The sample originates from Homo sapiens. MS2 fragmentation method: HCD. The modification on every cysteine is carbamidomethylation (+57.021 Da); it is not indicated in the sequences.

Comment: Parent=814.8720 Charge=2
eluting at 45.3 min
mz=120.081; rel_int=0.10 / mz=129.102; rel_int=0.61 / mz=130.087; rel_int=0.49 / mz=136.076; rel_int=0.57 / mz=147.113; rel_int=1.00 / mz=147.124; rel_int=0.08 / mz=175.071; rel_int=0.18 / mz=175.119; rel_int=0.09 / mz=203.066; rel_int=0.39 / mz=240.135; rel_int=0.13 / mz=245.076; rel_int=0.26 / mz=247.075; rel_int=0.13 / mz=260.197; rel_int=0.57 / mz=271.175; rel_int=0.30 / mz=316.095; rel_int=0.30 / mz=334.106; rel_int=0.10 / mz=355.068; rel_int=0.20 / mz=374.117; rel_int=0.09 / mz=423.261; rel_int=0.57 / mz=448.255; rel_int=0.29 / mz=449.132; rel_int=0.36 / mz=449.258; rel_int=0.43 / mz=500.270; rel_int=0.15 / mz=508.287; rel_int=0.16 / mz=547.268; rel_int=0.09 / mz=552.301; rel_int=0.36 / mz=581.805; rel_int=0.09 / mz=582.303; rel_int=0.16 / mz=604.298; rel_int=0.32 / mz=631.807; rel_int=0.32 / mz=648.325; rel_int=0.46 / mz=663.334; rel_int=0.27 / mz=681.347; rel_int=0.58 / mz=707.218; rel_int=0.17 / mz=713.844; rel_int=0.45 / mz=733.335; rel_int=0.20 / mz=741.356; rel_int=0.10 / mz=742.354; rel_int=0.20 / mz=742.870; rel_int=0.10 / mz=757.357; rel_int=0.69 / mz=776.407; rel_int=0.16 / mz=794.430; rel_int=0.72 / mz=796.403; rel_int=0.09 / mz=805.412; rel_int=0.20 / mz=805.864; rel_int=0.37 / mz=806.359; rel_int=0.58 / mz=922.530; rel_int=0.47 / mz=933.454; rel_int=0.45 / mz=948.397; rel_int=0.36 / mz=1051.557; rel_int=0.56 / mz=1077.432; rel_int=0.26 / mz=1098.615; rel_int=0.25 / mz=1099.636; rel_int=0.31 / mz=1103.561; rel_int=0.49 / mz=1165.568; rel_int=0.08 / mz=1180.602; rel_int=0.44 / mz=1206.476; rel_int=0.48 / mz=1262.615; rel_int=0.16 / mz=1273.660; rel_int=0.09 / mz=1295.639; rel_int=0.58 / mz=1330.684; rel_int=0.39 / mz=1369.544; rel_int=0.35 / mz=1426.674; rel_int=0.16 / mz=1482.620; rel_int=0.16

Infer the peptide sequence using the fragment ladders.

The precursor m/z of 814.8720 at charge 2+ translates to a neutral mass of 1627.729 Da.

From a start of water plus a proton (19.018), the y ions read from the C-terminal end:
y1 147.113: +128.095 = K
y2 260.197: +113.084 = L/I
y3 423.261: +163.064 = Y
y4 552.301: +129.040 = E
y5 681.347: +129.046 = E
y6 794.430: +113.083 = L/I
y7 922.530: +128.100 = K
y8 1051.557: +129.027 = E
y9 1180.602: +129.045 = E
y10 1295.639: +115.037 = D
y11 1426.674: +131.035 = M
From the last y ion to the intact peptide (MH+): 202.06 = a gap that may be A + M, or D + S (this step gives no order)

b ions: N-terminus first, starting mass one proton (1.007):
b2 203.066: +202.059 = a gap that may be A + M, or D + S (this step gives no order)
b3 334.106: +131.040 = M
b4 449.132: +115.026 = D
b6 707.218: +258.086 = tentatively E + E
b8 948.397: +241.179 = a gap that may be K + L/I (this step gives no order)
b9 1077.432: +129.035 = E
b10 1206.476: +129.044 = E
b11 1369.544: +163.068 = Y
b12 1482.620: +113.076 = L/I
From the final b ion to the full peptide (MH+, water subtracted): 128.11 = K

That gives <202.059>MDEEKLEEYLK; these steps do not settle the rest. Each L may be isoleucine.

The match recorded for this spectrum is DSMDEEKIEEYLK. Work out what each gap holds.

202.059 = DS (calculated 202.059)
Total: 1627.729 Da calculated, 1627.729 Da from the precursor.

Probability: 0.99
Ion assignments: y1 147.113; y6 794.430; y12(2+) 757.357; y1-H2O 129.102; prec-NH3(2+) 806.359; y5 681.347; y10 1295.639; y2 260.197; imm(Y) 136.076; y3 423.261; y8 1051.557; y1-NH3 130.087; b10 1206.476; y7 922.530; y10(2+) 648.325; y11(2+) 713.844; y9 1180.602; b2 203.066; prec-H2O(2+) 805.864; b4 449.132; b8 948.397; y4 552.301; b11 1369.544; b3-H2O 316.095; y5-H2O 663.334; DE internal 245.076; b9 1077.432; a2 175.071; b6 707.218; y9-NH3(2+) 582.303; y6-H2O 776.407; y11 1426.674; b12 1482.620; EEKI internal 500.270; MD internal 247.075; b3 334.106; DEE internal 374.117; y9-H2O(2+) 581.805